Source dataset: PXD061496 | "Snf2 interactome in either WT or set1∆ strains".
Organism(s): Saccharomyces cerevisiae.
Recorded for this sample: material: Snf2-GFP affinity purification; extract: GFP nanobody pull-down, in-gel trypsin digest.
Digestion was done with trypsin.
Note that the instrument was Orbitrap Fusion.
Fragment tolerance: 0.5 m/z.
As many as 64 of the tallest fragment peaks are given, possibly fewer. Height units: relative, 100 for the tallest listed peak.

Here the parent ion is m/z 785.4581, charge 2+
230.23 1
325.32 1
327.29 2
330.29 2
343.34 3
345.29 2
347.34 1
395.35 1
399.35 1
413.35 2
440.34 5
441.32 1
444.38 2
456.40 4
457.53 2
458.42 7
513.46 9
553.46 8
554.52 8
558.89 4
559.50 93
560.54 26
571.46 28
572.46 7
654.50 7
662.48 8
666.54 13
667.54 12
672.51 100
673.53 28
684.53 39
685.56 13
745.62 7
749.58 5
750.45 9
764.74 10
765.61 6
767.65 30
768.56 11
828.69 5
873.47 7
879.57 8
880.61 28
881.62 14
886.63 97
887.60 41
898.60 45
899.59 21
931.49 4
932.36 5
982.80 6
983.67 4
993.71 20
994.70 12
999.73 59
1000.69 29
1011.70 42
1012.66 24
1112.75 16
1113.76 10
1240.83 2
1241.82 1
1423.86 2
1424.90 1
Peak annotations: {"347.34": "y3", "559.50": "y5", "672.51": "y6", "886.63": "y8", "999.73": "y9", "1112.75": "y10", "1240.83": "y11", "458.42": "b4", "571.46": "b5", "684.53": "b6", "898.60": "b8", "1011.70": "b9", "1423.86": "b13", "444.38": "y4-H2O", "654.50": "y6-H2O", "982.80": "y9-NH3", "662.48": "y12-H2O++", "440.34": "b4-H2O", "553.46": "b5-H2O", "554.52": "b5-NH3", "666.54": "b6-H2O", "880.61": "b8-H2O", "993.71": "b9-H2O", "560.54": "y5 isotope", "572.46": "b5 isotope", "673.53": "y6 isotope", "685.56": "b6 isotope", "887.60": "y8 isotope", "899.59": "b8 isotope", "983.67": "y9-NH3 isotope", "1000.69": "y9 isotope", "1012.66": "b9 isotope", "1113.76": "y10 isotope", "1241.82": "y11 isotope", "1424.90": "b13 isotope"}
Best hit: LDTQLITLLPS(fo)SLK (65%) or LDTQLITLLPSS(fo)LK (20%)
The site of the modification is ambiguous.
From protein: Transcription regulatory protein SNF12 (SNF12, P53628)